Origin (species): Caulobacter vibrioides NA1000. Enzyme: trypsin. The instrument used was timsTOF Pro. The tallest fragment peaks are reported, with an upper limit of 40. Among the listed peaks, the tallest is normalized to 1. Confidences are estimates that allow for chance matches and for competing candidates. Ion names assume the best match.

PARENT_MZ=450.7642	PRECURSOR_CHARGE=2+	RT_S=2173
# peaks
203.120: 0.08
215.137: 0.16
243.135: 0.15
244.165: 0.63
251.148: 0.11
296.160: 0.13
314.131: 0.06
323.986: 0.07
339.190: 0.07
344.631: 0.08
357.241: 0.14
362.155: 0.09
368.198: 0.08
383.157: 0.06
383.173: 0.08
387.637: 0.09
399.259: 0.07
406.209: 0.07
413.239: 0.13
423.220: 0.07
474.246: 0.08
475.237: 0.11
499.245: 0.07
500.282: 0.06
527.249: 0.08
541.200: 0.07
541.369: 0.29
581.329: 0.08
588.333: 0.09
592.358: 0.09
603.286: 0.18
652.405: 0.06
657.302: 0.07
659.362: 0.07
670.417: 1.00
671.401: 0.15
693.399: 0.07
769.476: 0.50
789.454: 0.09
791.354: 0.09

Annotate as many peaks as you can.
244.165 = y2, 541.369 = y5, 670.417 = y6, 769.476 = y7, 652.405 = y6-H2O, 203.120 = a2, 215.137 = internal EL-CO, 243.135 = internal EL, 413.239 = internal VELA

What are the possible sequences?
MVELALPK - 0.99

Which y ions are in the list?
y2, y5, y6 and y7.

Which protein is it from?
Succinate dehydrogenase iron-sulfur subunit (CCNA_03641, A0A0H3CC40), residues 1 to 8.